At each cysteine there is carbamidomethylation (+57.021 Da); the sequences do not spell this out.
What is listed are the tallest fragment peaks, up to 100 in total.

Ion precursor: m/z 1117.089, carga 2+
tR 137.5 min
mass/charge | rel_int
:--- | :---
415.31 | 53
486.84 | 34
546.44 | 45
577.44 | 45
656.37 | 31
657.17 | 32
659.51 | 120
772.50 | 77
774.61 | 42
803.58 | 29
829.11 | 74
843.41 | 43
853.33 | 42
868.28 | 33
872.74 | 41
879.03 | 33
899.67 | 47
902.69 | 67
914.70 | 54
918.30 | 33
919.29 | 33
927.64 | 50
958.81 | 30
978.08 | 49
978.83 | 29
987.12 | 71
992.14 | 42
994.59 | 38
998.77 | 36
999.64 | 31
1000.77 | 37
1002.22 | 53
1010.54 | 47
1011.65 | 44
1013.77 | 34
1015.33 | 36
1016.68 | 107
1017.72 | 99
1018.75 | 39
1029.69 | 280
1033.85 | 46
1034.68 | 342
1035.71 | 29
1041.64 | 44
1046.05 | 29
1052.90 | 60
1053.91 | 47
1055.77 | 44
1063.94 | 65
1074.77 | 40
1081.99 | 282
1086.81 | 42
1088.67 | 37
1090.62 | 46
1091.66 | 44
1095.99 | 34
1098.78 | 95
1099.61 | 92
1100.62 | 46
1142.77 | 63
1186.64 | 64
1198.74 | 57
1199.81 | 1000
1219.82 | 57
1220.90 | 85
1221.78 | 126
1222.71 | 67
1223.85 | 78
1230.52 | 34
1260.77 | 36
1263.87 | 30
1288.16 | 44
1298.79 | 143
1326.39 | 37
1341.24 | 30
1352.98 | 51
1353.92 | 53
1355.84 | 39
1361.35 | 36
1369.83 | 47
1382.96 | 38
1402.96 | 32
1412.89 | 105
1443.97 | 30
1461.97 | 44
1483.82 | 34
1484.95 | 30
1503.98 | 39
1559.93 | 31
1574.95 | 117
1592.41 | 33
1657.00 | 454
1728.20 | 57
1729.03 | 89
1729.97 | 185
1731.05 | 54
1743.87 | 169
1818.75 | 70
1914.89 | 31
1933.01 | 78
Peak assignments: no ion series assigned
Proposed peptides: unknown

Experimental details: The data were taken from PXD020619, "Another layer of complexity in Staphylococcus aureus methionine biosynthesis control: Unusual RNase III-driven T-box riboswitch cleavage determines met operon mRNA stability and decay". The biological source of the sample is Staphylococcus aureus subsp. aureus str. Newman. Sample details: strain: Newman; material: cells; medium: chemically defined medium without methionine; treatment: methionine addition after methionine deprivation; dose: 10 mM methionine; time: 240 min after methionine addition; method: Orbitrap Elite, label-free. The sample was digested using trypsin. Fragmented using CID. Fragment m/z values are accurate only to about 0.5.